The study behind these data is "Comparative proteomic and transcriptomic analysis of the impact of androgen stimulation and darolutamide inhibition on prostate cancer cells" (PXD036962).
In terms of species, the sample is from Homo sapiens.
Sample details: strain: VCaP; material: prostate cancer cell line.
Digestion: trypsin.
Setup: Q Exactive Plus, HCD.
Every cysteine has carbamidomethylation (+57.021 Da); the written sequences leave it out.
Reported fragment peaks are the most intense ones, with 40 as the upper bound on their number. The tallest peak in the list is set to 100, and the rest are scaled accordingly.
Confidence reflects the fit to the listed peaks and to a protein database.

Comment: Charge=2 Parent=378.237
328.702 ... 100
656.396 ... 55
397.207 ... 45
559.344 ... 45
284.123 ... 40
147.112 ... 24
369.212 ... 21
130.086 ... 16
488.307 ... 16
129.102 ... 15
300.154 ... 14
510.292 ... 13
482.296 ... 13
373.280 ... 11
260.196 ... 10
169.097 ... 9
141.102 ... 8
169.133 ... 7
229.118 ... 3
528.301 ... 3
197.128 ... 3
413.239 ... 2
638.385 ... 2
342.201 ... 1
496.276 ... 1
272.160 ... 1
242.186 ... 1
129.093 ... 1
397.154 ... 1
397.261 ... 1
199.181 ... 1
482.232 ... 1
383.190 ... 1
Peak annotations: y1-H2O 129.102, y1-NH3 130.086, internal PA-CO 141.102, y1 147.112, internal PA 169.097, a2 169.133, b2 197.128, internal DL 229.118, y2-H2O 242.186, y2 260.196, internal PAD 284.123, internal ADL 300.154, y6++ 328.702, internal DLL 342.201, y3 373.280, b4 383.190, internal PADL 397.207, internal ADLL 413.239, y4 488.307, b5 496.276, internal PADLL 510.292, y5 559.344, y6-H2O 638.385, y6 656.396
Candidate peptides:
  VPADLLK (very strong)
Modifications: none
Elemental formula: C35H62N8O10
Monoisotopic mass: 754.4589 Da
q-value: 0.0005